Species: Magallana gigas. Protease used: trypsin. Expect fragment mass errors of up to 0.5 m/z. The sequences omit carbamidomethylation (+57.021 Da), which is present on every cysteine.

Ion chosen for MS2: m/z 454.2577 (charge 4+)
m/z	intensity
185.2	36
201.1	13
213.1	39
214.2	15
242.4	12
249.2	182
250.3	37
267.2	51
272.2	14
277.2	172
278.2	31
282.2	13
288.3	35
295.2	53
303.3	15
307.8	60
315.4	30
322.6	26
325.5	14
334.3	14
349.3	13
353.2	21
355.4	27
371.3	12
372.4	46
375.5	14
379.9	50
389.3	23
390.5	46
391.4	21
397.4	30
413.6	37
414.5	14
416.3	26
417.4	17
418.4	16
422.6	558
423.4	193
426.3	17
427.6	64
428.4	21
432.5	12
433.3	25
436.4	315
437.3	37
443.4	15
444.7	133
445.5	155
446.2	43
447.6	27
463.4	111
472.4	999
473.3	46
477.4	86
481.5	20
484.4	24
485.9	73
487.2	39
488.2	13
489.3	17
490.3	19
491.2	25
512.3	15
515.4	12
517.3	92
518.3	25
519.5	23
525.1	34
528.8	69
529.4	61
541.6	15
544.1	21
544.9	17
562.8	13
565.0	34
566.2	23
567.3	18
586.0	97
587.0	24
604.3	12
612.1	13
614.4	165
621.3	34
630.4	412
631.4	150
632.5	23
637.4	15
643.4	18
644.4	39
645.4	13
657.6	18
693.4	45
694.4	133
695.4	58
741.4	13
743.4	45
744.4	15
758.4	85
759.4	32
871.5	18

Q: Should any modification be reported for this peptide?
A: No, none.

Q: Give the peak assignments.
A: 355.4: b(3)+ | 422.6: y(7)++ | 436.4: b(7)++ | 463.4: y(8)-H2O++ | 472.4: y(8)++ | 484.4: b(4)+ | 517.3: y(4)+ | 518.3: y(4)+ iso1 | 586.0: y(10)++ | 644.4: b(5)+ | 645.4: b(5)+ iso1 | 743.4: y(6)+ | 744.4: y(6)+ iso1 | 758.4: b(6)+ | 759.4: b(6)+ iso1

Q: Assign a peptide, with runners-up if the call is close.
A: KILECNLVTPEELKK
Confidence: confident, 98%

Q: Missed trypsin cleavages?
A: Total missed: 2 (after K1 and K14).